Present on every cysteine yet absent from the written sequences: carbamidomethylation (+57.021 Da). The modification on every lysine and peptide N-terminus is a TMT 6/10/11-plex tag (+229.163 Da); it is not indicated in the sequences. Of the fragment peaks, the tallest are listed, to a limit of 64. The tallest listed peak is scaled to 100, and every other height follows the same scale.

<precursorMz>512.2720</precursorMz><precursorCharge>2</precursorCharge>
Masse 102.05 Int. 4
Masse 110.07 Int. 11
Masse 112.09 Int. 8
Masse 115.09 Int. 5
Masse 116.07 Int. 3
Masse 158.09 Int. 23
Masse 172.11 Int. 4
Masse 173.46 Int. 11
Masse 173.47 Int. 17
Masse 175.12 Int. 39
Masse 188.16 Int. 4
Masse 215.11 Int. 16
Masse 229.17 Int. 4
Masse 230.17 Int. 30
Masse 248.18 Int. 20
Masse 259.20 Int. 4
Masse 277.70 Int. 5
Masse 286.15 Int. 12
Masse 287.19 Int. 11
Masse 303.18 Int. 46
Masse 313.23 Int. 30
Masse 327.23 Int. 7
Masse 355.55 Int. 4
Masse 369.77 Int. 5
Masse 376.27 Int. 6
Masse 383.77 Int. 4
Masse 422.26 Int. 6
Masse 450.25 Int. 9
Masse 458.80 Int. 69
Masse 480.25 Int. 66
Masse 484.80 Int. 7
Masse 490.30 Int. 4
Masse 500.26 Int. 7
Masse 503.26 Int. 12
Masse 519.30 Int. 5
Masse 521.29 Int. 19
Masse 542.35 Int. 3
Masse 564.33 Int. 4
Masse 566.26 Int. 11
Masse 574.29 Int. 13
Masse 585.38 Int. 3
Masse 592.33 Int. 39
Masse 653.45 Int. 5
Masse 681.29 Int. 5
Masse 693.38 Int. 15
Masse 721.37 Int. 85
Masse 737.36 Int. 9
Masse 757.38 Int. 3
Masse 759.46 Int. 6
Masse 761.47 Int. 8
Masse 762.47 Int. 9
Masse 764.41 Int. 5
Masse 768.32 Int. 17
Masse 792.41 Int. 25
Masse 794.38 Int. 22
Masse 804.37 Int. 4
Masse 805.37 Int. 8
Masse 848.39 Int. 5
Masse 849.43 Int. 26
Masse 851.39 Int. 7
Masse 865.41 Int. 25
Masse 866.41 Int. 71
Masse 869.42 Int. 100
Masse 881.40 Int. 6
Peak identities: 175.12 y(1), 303.18 y(3), 503.26 y(5), 574.29 y(6), 737.36 y(7), 287.19 b(1), 450.25 b(2), 521.29 b(3), 592.33 b(4), 721.37 b(5), 792.41 b(6), 849.43 b(7), 158.09 y(1)-NH3, 215.11 y(2)-NH3, 286.15 y(3)-NH3, 259.20 a(1), 422.26 a(2), 564.33 a(4), 693.38 a(5), 764.41 a(6), 102.05 immonium E, 112.09 immonium R-NH3, 230.17 whole tag
Putative peptide: GYAAEAGR, probability 99%
PTMs: only the fixed ones
Formula: C41[13C]4H71N12[15N]O14
Mass error: -5.2 ppm
Bond coverage: 7 of 7
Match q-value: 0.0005
Measured neutral mass: 1022.529 Da

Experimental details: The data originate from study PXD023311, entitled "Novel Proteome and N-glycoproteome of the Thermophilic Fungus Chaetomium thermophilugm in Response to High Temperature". The sample analysed here came from Thermochaetoides thermophila. Recorded for this sample: strain: CGMCC 3.17990; material: mycelium; medium: CCM medium; time: 3 days growth; temperature: 30, 50 and 55 °C mixed in one TMT set; fraction: 11. The protease used was trypsin. Fragment spectra were generated by HCD and measured on Q Exactive Plus.